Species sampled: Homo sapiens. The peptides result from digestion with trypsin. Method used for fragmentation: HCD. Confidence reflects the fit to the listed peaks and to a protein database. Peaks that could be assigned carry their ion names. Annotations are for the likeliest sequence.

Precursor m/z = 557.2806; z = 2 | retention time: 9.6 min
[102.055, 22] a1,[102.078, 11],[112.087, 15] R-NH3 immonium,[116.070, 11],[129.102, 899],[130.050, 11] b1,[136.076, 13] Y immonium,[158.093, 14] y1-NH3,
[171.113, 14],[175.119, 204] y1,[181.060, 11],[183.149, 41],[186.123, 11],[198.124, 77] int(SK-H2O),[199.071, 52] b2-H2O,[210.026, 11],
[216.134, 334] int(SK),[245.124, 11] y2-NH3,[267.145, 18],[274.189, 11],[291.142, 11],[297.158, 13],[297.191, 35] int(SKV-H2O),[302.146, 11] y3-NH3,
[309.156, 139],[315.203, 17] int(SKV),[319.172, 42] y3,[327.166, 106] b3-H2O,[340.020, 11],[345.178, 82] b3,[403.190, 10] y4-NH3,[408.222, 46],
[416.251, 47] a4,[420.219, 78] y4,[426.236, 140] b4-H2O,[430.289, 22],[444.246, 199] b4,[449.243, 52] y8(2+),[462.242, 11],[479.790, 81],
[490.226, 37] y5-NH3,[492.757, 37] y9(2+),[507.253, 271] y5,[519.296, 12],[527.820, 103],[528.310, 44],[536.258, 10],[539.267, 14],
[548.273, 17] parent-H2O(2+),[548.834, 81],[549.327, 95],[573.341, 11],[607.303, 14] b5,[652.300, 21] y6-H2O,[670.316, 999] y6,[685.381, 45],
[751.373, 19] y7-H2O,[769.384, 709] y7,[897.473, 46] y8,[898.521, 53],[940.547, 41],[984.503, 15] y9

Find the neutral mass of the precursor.
With 1.00728 as the proton mass, (m/z − 1.00728) × 2 = 1112.547 Da.

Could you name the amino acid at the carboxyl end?
R, that is, arginine.

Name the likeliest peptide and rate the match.
[+42.0106]-SSKVYSTGSR - confident, 99%

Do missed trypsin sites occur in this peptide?
The peptide has 1, after K3.

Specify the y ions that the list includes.
y1, y3, y4, y5, y6, y7, y8 and y9.

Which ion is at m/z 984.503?
What appears at m/z 984.503 is y9, namely the last 9 residues (SKVYSTGSR), charge 1+.